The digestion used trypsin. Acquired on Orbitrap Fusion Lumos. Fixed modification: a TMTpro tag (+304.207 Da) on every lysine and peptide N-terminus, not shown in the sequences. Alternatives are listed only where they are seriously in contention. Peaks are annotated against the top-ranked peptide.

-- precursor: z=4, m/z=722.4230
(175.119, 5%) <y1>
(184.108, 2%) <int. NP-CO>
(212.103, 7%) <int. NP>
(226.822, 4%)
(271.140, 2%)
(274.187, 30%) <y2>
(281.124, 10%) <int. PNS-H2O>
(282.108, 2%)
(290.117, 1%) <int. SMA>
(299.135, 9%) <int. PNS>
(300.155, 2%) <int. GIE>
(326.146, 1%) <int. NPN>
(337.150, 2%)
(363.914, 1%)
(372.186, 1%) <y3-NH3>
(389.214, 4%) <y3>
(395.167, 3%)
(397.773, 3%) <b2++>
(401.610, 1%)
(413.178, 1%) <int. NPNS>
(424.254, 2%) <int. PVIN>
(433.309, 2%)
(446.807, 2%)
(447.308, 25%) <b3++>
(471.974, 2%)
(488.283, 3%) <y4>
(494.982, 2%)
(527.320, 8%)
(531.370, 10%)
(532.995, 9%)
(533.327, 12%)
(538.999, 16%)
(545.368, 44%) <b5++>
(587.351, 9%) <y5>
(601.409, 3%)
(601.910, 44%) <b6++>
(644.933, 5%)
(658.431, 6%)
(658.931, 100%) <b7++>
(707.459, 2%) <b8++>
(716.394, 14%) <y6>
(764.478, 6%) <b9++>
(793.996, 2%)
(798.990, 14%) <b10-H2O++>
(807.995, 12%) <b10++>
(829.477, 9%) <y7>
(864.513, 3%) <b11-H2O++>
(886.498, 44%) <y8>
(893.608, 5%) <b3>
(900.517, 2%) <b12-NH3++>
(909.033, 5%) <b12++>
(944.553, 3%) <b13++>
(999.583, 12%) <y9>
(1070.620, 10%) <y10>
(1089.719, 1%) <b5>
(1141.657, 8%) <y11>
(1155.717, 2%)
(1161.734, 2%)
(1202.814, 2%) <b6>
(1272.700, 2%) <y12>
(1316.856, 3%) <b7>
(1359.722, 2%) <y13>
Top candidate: GKVPVINPNSMAALGIEVVDVR
Conf.: 99%
Theoretical neutral mass: 2885.6658 Da; Share of listed intensity explained: 83%; Backbone bonds with an ion: 19 of 21; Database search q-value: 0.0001; Order taken from the database: G1-K2, P4-V5